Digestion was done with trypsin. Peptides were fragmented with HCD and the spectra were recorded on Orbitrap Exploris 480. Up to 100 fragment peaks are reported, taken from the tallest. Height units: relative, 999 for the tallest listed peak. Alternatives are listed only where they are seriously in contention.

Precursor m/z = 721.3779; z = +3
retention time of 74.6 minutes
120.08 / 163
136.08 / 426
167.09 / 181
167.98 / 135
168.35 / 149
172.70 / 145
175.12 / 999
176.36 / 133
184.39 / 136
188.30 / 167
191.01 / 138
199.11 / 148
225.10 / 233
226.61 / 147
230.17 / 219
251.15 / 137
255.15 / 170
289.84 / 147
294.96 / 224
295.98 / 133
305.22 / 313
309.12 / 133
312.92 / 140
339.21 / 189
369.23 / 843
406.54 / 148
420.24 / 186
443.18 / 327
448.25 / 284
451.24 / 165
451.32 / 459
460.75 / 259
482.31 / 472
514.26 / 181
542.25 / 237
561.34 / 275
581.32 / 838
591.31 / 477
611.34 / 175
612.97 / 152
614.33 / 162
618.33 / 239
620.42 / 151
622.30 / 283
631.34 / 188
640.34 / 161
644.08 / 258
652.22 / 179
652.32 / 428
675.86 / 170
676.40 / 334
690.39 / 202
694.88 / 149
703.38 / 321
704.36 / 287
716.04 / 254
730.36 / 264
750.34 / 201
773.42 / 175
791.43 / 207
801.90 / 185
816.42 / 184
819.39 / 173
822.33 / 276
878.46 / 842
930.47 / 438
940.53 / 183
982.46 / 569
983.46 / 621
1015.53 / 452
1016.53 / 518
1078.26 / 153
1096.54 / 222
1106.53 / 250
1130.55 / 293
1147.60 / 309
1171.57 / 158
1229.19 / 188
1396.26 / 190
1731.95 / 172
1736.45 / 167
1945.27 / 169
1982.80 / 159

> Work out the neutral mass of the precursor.
It comes to 2161.112 Da, via (m/z − 1.00728) × 3.

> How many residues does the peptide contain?
Residue count: 17.

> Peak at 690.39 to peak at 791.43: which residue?
Between the peaks lies a gap of 101.04, matching threonine (T), for which the residue mass is 101.05.

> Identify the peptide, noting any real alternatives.
[TMTpro]-DNGLNTLDHSTEISVSR [99%]

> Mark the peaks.
175.12: y1 | 305.22: tag ion | 420.24: b1 | 448.25: y4 | 561.34: y5 | 591.31: b3 | 690.39: y6 | 773.42: y7-18 | 791.43: y7 | 878.46: y8 | 1015.53: y9 | 1016.53: y9 iso1 | 1130.55: y10 | 1147.60: b8

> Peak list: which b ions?
b1, b3 and b8.

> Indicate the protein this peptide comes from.
Dystrobrevin beta (Dtnb, O70585), residues 64 to 80 (other genes whose proteins hold it: 1).